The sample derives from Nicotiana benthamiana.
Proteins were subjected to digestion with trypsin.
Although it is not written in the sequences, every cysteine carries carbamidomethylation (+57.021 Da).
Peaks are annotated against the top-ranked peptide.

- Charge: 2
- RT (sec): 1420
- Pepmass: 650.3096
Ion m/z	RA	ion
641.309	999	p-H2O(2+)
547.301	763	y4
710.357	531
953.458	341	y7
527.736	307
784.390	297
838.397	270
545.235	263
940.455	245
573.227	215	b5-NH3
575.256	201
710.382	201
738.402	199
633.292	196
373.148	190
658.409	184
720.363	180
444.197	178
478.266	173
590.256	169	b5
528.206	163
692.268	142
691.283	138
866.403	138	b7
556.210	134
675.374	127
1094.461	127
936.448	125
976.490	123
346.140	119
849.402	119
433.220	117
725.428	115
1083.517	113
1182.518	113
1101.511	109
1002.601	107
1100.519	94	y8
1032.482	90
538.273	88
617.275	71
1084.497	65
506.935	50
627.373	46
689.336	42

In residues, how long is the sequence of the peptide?
10 residues.

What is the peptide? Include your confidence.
{"QAFNEYLMQR": "99%"}

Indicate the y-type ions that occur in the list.
y4, y7 and y8.

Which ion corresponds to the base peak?
The signal at m/z 641.309 is annotated p-H2O(2+): the whole peptide after loss of water.

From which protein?
Pre-mRNA-processing protein 40A isoform X1 (LOC104217271, A0A1U7VTP2, Nicotiana sylvestris), residues 503 to 512; number of other genes with the same peptide: 2.